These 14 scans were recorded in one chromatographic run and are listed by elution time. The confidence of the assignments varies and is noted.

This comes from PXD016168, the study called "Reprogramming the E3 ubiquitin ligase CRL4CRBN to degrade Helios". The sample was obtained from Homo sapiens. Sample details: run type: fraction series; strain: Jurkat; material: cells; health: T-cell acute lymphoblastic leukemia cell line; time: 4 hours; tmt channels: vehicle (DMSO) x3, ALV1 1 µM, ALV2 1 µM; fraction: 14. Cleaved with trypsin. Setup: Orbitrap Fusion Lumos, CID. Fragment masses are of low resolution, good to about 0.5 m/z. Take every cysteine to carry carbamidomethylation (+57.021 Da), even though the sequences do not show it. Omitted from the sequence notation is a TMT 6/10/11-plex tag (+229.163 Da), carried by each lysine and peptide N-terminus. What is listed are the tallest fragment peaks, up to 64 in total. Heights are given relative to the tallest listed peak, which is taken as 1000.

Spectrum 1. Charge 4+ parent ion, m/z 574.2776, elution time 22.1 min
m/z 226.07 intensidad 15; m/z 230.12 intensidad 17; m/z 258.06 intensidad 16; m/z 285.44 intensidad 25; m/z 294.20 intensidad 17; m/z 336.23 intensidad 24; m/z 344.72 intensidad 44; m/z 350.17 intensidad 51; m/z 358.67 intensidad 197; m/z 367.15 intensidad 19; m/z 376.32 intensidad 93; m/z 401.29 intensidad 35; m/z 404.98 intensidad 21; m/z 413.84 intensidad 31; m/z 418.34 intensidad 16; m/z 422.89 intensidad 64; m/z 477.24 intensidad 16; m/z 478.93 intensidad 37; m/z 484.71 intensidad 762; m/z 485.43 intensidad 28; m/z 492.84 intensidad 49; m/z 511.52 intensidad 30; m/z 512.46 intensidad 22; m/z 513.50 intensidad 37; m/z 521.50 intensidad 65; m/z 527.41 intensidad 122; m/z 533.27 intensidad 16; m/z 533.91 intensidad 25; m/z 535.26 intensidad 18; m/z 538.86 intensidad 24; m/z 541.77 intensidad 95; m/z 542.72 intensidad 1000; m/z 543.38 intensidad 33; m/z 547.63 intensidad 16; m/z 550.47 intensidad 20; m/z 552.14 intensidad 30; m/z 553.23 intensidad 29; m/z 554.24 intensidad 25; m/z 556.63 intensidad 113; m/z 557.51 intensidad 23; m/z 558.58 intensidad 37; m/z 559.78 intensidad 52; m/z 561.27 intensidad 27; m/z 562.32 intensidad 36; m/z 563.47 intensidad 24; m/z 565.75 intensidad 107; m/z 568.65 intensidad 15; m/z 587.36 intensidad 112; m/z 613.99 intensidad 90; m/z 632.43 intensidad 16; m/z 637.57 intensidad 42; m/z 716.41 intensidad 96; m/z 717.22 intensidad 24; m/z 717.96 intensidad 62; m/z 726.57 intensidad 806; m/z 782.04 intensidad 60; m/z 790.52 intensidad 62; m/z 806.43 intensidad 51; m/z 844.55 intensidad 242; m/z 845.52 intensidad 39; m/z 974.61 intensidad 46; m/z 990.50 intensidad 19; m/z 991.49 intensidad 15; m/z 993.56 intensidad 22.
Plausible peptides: not identified

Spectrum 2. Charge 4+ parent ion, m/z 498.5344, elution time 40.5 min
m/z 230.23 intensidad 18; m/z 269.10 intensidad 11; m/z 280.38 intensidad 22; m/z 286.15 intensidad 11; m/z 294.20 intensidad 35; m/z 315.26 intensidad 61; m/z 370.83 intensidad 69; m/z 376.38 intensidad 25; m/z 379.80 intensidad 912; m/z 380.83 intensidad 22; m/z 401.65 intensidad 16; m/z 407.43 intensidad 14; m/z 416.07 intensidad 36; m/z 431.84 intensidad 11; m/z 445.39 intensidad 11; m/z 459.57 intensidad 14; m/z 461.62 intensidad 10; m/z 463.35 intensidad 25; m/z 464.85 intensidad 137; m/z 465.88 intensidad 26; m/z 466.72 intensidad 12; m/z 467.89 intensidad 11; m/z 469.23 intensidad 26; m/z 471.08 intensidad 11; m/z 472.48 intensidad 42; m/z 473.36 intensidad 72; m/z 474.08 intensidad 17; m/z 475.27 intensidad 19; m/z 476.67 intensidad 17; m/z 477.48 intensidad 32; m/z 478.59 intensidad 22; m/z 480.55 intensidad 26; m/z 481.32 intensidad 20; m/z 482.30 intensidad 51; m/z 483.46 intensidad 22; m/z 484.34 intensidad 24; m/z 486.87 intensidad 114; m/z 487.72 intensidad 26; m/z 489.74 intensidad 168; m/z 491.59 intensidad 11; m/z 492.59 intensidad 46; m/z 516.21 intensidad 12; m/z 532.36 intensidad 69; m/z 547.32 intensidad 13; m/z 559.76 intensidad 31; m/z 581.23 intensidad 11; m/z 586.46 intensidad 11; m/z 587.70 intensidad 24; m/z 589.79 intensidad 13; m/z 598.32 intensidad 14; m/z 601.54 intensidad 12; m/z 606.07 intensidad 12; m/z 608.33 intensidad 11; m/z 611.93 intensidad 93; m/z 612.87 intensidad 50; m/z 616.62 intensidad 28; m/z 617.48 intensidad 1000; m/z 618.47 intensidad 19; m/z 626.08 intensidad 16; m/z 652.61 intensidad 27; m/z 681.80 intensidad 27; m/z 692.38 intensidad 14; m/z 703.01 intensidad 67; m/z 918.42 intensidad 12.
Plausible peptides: no peptide assigned

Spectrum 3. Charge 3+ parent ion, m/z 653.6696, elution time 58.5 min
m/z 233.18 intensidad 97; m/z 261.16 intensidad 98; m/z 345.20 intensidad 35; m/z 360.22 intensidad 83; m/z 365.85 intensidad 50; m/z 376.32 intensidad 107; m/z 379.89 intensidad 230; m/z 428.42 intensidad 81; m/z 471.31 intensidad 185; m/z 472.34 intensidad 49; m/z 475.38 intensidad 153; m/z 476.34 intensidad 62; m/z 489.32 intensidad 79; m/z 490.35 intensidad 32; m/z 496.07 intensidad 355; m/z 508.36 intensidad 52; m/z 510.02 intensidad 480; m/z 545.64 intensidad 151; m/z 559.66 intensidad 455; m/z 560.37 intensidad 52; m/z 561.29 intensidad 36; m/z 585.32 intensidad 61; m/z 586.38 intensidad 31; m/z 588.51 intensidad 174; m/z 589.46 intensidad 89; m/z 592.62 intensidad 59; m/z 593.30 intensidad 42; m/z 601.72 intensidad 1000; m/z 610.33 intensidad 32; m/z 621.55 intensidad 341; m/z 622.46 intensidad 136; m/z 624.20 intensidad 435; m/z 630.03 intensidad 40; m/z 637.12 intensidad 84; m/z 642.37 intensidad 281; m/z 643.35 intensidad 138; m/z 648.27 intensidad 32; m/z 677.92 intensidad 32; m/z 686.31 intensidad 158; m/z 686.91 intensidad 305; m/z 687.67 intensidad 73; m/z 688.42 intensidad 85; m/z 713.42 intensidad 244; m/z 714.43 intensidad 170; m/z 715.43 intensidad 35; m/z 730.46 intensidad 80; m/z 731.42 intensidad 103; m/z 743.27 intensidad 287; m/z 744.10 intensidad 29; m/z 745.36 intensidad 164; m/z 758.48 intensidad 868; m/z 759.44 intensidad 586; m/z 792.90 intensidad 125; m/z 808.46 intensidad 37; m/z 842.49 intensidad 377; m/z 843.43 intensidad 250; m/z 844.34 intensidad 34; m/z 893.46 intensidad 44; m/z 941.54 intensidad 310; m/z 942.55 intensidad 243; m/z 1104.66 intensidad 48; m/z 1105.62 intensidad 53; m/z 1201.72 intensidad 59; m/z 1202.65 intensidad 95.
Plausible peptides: no confident match

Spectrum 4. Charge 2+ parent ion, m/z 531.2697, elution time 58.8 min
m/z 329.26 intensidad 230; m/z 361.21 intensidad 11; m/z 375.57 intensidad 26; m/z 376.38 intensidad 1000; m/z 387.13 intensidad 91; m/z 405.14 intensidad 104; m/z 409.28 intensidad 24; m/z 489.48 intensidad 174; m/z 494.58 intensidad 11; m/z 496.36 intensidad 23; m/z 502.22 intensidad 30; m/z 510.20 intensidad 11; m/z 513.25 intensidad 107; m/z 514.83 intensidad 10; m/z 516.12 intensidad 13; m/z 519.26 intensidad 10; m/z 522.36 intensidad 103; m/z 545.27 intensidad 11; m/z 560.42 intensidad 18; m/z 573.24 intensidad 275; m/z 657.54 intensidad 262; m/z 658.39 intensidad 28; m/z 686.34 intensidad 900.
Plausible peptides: no reliable match

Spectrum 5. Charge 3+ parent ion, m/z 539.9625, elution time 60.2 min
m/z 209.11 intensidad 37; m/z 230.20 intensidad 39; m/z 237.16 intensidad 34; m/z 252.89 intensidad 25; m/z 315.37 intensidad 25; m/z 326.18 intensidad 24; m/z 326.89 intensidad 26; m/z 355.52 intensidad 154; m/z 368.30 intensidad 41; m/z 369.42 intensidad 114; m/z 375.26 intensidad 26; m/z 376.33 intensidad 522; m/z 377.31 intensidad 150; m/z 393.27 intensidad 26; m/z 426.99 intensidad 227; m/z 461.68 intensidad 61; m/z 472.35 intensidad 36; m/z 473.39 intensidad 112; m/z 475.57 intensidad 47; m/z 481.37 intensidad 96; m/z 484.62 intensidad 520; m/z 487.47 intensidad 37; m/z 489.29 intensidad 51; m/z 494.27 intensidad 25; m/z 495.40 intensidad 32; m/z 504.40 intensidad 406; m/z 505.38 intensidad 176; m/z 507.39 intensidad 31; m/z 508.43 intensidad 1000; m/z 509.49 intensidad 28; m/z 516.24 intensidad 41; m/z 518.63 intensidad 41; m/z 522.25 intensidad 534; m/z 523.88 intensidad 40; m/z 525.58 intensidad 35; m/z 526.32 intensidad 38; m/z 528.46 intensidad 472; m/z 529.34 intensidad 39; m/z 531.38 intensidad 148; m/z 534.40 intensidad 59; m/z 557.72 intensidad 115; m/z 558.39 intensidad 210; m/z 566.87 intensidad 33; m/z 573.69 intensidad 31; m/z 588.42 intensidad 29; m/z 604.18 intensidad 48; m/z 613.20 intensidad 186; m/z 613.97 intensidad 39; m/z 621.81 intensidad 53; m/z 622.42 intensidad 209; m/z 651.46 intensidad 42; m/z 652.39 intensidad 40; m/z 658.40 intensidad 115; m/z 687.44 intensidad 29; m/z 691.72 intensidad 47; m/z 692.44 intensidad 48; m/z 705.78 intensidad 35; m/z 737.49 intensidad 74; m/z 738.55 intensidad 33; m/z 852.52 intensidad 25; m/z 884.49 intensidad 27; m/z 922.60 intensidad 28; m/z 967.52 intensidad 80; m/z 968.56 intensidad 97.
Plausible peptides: unassigned

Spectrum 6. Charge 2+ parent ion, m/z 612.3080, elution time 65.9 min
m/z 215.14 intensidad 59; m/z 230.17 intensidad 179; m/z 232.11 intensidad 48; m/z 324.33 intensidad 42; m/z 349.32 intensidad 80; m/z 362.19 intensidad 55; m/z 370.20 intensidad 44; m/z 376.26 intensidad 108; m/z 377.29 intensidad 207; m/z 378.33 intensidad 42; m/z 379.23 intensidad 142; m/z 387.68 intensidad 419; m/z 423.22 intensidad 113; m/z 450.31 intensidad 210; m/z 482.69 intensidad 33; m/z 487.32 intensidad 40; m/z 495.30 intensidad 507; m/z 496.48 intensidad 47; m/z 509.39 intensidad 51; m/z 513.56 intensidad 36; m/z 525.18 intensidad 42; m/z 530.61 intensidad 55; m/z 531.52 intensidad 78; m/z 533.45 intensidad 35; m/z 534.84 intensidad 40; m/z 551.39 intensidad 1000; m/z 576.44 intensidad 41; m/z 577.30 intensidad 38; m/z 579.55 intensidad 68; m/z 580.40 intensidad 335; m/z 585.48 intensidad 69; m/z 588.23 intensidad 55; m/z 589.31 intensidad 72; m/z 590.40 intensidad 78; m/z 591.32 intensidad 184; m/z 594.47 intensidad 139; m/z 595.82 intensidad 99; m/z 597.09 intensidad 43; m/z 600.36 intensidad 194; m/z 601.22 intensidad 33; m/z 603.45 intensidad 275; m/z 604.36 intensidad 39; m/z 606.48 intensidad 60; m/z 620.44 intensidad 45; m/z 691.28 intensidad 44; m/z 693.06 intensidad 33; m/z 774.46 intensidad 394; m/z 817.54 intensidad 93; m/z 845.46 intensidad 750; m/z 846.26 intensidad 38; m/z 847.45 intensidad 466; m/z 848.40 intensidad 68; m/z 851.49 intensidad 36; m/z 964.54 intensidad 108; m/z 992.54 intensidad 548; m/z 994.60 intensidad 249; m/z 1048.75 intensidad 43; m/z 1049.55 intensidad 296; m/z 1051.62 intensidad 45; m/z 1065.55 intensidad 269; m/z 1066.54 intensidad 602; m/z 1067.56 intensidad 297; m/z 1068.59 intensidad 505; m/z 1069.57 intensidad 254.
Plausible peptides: unknown

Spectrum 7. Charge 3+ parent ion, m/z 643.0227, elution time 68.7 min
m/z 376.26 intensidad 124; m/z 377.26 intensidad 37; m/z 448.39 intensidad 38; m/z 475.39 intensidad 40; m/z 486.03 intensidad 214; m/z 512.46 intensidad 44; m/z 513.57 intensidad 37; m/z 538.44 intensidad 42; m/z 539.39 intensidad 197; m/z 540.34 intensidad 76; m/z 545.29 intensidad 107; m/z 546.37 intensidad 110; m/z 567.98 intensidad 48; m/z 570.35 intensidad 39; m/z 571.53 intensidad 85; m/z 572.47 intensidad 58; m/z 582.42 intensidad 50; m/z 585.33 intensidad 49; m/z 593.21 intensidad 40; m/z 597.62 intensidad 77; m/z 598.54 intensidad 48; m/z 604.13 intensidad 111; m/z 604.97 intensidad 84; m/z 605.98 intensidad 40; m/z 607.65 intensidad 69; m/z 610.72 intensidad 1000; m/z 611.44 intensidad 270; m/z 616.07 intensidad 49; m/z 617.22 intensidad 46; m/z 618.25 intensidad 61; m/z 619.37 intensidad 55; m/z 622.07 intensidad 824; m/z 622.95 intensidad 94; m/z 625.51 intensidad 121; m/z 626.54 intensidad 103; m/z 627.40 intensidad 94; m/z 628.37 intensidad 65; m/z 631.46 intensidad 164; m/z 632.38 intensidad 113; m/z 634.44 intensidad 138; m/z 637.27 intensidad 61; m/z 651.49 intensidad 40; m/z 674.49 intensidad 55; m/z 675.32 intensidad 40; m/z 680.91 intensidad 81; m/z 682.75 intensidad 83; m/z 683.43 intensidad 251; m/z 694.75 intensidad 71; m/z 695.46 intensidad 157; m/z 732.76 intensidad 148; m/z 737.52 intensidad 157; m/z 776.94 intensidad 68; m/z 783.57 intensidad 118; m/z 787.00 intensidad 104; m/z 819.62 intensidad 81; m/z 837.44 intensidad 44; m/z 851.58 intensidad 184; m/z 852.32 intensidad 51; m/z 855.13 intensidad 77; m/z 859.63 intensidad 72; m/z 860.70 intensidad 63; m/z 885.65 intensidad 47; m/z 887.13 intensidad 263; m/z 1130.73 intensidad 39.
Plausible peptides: no peptide assigned

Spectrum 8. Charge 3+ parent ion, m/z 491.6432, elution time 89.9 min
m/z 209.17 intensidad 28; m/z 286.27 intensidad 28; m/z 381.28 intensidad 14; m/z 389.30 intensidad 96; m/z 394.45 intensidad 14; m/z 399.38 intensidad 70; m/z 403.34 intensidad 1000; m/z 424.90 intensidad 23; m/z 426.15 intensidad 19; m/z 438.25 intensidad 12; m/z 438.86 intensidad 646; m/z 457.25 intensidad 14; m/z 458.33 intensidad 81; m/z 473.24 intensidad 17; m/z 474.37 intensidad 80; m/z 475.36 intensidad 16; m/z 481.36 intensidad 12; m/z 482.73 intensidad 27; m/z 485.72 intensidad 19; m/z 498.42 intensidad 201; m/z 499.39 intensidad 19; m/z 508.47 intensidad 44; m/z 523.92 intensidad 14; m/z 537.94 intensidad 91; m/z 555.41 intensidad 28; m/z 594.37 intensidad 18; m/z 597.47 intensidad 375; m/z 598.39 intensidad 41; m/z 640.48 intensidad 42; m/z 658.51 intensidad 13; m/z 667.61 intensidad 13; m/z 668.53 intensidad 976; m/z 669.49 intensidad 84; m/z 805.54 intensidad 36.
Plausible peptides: none found

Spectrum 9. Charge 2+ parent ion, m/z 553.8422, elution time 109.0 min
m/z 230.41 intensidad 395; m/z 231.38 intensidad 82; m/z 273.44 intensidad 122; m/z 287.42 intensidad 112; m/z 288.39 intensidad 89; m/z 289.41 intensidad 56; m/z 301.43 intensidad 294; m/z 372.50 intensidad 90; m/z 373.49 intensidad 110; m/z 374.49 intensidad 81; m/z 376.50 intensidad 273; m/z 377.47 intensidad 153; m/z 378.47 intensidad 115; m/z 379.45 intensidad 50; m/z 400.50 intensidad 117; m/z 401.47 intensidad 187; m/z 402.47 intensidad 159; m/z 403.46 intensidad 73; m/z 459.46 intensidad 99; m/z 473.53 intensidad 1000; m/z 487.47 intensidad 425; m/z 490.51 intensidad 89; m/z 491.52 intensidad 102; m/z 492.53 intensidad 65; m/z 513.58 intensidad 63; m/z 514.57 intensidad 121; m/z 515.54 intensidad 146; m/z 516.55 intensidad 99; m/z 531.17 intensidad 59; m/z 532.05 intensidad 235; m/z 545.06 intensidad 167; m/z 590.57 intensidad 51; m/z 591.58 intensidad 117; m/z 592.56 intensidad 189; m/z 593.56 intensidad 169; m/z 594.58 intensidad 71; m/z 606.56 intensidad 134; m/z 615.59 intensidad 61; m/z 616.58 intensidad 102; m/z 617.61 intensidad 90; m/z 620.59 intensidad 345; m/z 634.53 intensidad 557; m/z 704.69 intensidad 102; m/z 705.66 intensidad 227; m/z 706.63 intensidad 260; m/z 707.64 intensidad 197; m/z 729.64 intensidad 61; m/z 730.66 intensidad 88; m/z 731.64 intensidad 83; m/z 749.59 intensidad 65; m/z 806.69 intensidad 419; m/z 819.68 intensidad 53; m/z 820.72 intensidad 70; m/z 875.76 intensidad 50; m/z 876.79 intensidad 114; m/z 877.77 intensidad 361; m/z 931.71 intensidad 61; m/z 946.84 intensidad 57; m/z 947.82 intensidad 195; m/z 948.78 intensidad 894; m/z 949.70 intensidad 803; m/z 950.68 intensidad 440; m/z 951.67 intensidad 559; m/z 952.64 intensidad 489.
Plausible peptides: unassigned

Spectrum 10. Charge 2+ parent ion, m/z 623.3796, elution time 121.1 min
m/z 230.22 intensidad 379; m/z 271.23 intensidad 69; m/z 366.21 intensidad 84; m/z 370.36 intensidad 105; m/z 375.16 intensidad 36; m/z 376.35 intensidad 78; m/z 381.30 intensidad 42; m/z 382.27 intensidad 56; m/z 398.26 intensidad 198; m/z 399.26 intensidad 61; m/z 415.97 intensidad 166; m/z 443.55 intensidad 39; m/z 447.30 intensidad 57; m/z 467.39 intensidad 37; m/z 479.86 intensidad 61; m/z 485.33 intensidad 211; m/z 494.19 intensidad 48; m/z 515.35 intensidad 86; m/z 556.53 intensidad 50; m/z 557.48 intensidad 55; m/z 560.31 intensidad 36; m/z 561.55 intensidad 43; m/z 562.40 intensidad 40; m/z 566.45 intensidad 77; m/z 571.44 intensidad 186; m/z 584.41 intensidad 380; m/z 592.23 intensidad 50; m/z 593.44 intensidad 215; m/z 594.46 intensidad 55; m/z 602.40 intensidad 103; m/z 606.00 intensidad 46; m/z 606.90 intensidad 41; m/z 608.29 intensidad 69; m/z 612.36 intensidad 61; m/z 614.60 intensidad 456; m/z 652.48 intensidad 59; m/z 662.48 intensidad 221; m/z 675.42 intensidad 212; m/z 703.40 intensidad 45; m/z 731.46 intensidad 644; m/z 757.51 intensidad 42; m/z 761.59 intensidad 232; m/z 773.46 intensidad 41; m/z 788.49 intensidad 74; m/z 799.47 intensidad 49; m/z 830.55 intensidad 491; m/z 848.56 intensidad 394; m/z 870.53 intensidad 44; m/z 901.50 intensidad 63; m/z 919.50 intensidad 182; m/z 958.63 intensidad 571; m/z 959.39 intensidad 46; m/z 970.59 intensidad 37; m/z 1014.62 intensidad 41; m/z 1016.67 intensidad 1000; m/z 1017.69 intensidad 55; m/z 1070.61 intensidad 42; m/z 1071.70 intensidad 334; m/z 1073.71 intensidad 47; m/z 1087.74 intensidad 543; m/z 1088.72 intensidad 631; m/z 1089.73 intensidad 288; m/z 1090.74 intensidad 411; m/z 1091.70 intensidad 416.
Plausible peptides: unidentified

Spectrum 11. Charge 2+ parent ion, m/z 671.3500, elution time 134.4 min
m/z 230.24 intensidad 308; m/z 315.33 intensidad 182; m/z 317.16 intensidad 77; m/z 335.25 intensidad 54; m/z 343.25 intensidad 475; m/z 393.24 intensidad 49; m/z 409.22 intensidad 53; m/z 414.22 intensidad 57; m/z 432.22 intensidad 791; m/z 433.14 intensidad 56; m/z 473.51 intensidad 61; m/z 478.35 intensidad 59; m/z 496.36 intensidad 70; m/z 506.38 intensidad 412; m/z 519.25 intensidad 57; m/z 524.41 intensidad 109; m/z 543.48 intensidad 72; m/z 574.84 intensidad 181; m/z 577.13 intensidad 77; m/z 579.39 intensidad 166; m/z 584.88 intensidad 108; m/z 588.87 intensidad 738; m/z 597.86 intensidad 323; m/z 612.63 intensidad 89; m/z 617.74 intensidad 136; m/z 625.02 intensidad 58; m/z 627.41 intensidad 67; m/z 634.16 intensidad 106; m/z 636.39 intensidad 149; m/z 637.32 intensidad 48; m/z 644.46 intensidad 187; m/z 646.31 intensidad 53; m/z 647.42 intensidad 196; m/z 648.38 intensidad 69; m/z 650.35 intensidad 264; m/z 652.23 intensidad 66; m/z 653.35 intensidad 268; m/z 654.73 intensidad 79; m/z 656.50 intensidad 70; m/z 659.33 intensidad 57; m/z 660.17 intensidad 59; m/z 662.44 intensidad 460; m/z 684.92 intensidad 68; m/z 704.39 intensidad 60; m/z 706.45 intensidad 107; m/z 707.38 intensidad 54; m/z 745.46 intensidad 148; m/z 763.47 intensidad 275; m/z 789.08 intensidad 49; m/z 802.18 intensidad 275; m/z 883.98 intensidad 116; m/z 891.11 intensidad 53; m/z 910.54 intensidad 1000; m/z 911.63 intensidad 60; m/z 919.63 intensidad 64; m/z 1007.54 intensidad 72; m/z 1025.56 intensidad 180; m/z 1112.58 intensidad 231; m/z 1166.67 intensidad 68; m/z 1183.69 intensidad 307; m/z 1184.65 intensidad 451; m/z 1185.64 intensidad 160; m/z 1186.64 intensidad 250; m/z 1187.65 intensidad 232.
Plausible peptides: no confident match

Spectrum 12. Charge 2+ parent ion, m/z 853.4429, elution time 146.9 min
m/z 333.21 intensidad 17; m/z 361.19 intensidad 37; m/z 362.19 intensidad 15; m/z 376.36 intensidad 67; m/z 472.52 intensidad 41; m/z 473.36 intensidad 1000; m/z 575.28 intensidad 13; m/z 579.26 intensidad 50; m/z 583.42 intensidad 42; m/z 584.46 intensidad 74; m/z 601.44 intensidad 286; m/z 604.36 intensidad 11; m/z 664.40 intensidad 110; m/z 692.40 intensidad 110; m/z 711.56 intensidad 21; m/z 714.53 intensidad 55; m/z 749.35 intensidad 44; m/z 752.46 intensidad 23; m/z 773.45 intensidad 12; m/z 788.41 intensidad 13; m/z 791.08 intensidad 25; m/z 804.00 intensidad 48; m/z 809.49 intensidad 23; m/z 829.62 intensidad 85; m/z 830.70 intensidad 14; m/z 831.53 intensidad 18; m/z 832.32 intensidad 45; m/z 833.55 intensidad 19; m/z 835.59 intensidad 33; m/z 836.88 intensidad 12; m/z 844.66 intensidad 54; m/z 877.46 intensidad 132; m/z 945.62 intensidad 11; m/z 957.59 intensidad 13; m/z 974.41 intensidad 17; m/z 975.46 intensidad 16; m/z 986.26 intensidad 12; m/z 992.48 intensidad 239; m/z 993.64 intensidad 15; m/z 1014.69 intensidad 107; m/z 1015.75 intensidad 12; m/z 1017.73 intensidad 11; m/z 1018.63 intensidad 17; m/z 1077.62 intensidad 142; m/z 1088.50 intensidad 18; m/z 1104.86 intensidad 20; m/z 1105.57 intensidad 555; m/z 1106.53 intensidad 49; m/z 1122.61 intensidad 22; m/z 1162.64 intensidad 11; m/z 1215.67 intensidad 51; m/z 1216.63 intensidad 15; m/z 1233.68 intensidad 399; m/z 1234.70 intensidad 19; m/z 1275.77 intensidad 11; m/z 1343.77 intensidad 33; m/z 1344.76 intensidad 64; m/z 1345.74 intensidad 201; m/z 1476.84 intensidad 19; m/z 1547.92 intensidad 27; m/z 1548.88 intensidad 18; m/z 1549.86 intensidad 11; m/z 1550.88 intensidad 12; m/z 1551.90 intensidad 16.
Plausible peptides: no peptide assigned

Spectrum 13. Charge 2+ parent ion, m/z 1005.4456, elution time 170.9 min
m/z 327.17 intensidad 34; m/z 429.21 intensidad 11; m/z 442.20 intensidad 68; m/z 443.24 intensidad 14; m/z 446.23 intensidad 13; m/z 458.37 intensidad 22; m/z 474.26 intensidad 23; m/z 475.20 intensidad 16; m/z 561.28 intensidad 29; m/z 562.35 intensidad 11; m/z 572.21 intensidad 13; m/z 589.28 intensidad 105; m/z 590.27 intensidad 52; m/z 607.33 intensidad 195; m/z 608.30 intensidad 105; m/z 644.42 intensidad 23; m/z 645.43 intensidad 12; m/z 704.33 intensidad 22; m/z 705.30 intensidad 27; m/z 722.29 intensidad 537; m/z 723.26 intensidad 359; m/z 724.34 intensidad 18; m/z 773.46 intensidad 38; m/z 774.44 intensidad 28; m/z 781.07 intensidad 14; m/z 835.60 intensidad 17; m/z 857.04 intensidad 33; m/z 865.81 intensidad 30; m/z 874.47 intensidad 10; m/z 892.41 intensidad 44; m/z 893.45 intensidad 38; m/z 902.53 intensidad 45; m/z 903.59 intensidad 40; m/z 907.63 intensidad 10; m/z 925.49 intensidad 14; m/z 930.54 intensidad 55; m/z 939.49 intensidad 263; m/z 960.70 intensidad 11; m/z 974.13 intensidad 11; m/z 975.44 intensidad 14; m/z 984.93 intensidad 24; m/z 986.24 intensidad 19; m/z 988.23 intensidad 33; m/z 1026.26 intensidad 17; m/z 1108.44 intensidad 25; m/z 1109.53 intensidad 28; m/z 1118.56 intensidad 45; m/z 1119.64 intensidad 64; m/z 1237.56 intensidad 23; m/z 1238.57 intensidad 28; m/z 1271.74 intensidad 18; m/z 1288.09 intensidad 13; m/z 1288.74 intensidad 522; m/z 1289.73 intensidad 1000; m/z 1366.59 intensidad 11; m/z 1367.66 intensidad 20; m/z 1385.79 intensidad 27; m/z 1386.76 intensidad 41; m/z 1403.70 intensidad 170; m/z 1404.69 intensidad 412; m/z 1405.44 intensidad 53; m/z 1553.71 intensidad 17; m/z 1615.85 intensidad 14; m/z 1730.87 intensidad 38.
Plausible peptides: none found

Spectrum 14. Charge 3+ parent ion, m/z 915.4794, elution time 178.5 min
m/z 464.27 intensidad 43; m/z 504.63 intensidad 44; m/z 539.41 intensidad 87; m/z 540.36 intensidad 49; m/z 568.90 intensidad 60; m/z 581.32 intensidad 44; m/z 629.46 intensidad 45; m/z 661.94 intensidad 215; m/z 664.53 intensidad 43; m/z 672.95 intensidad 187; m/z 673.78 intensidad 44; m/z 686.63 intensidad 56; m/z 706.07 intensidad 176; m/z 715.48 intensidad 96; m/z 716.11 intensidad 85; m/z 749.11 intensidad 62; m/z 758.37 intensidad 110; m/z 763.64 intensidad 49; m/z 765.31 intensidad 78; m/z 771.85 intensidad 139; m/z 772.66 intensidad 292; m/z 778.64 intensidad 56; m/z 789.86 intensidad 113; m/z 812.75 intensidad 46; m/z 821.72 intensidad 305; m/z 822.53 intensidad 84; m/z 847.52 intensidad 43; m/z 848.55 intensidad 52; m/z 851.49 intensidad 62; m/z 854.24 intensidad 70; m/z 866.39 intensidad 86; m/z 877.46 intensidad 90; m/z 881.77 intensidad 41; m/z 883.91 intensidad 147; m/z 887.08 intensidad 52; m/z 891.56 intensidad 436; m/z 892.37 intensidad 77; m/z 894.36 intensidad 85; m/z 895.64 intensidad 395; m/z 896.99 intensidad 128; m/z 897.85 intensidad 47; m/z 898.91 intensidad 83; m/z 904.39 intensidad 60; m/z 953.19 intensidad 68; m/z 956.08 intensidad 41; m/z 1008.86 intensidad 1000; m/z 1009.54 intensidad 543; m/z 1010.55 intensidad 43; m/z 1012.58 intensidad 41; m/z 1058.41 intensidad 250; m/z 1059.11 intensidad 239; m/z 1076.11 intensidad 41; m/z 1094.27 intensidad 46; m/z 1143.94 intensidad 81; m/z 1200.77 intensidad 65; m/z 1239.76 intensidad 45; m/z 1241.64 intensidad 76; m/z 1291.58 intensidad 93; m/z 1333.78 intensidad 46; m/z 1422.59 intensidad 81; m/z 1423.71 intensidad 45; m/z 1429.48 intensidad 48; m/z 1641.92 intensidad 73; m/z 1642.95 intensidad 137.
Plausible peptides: no reliable match